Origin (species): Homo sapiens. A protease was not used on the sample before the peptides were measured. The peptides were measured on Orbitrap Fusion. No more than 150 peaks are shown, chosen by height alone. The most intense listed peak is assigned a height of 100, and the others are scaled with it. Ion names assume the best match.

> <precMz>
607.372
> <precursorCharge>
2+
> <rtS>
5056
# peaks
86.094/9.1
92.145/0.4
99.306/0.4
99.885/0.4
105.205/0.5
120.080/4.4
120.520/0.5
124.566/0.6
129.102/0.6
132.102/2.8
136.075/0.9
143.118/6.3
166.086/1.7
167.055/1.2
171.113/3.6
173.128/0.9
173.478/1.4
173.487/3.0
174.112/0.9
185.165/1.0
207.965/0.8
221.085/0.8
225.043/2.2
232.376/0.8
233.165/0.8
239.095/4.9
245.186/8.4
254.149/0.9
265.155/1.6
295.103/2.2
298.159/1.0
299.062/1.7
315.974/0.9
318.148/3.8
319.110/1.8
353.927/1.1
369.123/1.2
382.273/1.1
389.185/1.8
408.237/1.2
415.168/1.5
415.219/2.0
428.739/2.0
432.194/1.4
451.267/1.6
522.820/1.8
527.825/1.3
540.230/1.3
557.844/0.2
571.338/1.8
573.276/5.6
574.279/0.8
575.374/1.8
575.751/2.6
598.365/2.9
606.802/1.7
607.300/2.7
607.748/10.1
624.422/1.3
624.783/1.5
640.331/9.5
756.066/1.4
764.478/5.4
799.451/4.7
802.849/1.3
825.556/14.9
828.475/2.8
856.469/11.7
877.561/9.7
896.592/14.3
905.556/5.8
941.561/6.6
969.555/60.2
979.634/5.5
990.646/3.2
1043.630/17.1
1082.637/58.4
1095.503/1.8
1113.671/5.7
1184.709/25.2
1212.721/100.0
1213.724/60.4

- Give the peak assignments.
  132.102 [y1 +L], 245.186 [y2 +L], 825.556 [y7], 896.592 [y8 +A], 1043.630 [y9 +M[+15.9949]], 171.113 [b2 +AV], 318.148 [b3 +M[+15.9949]], 389.185 [b4 +A], 856.469 [b8], 428.739 [b8^2], 969.555 [b9 +L], 1082.637 [b10 +L], 979.634 [y9-64], 254.149 [b3-64], 905.556 [b9-64], 143.118 [a2], 828.475 [a8], 941.561 [a9], 575.374 [precursor-64^2], 598.365 [precursor-18^2], 86.094 [imm L/I]

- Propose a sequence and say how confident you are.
  AVM[+15.9949]APRTLLLL
Probability: 0.99

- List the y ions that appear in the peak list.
  y1, y2, y7, y8 and y9.

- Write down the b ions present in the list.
  b2, b3, b4, b8, b9 and b10.